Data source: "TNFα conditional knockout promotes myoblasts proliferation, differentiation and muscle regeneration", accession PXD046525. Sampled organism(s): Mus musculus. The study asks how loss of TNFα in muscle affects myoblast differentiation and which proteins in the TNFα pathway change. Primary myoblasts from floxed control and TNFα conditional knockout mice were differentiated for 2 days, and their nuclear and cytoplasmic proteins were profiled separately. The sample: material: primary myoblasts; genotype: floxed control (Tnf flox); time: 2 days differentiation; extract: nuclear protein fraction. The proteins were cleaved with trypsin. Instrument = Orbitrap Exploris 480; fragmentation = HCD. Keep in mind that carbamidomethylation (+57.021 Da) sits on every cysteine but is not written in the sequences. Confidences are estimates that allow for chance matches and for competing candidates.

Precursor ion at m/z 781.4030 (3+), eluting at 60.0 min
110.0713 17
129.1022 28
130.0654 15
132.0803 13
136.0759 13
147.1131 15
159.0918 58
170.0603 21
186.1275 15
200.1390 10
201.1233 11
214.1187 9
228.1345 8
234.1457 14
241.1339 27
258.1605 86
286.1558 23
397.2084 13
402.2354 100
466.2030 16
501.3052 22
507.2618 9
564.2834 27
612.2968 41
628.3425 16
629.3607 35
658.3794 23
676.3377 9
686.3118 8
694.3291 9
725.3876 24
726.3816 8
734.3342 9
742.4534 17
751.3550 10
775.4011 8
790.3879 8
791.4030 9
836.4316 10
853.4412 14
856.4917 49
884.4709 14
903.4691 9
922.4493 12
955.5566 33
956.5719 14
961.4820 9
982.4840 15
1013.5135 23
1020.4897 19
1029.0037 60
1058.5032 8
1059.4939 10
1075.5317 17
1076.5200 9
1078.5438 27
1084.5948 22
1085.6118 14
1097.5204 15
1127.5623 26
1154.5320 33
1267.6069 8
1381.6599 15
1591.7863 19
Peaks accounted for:
* 147.1131 = y1
* 402.2354 = y4
* 501.3052 = y5
* 629.3607 = y6
* 742.4534 = y7
* 856.4917 = y8
* 955.5566 = y9
* 1084.5948 = y10
* 201.1233 = b2
* 658.3794 = b6
* 884.4709 = b8
* 1013.5135 = b9
* 507.2618 = b9^2
* 1127.5623 = b10
* 564.2834 = b10^2
* 694.3291 = b12^2
* 129.1022 = y1-H2O
* 200.1390 = y2-H2O
* 775.4011 = parent-H2O^3
Top hit: LSLKDTPEENMEVNIQVPSAK
Match probability: 99%
Modified residues: none | Elemental formula: C100H168N26O36S | Monoisotopic mass: 2341.1835 Da | Error: +1.6 ppm | Bond coverage: 13 of 20 | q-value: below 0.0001 | From protein: AHNAK nucleoprotein 2 (Ahnak2, A0A7N9VR94)